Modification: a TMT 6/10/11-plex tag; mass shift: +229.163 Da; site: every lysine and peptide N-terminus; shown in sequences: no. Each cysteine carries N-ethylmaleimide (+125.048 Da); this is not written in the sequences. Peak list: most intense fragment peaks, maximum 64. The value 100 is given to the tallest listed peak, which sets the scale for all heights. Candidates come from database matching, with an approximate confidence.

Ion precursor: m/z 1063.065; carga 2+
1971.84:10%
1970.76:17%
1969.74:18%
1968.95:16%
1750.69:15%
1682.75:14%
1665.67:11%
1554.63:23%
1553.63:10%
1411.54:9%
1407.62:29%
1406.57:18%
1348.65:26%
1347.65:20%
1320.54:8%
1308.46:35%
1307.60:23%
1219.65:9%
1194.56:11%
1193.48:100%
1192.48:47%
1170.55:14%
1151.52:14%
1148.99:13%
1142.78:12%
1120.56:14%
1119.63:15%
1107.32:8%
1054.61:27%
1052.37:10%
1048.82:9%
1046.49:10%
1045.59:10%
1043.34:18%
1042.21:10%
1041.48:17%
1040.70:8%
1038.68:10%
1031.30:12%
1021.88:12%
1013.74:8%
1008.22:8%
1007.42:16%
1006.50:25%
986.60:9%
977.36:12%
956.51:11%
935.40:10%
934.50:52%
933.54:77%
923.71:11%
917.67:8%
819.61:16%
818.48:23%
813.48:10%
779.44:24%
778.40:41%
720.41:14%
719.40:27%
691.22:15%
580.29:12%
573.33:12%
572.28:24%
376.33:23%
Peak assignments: 376.33 (y1), 580.29 (y3), 778.40 (y5), 1006.50 (y6), 1192.48 (y7), 1307.60 (y8), 1406.57 (y9), 1553.63 (y10), 572.28 (b3), 719.40 (b4), 818.48 (b5), 933.54 (b6), 1119.63 (b7), 1347.65 (b8), 573.33 (b3 13C), 720.41 (b4 13C), 779.44 (y5 13C), 934.50 (b6 13C), 1007.42 (y6 13C)
Peptide call: TIQFVDWCPTGFK
How sure: 99%
Formula: C95[13C]8H151N19[15N]2O25S | Matched intensity: 42% | Cleavages seen: 8 of 12 | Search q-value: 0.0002 | Precursor neutral mass: 2124.115 Da | Stretches of unproven order: T1-Q3, P9-T10, G11-F12

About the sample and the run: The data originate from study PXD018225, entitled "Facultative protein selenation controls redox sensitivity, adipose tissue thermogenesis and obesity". Sample organism: Mus musculus. Digestion was done with trypsin. Precursors were fragmented using CID; instrument: LTQ Orbitrap Velos. Fragment m/z values are accurate only to about 0.5.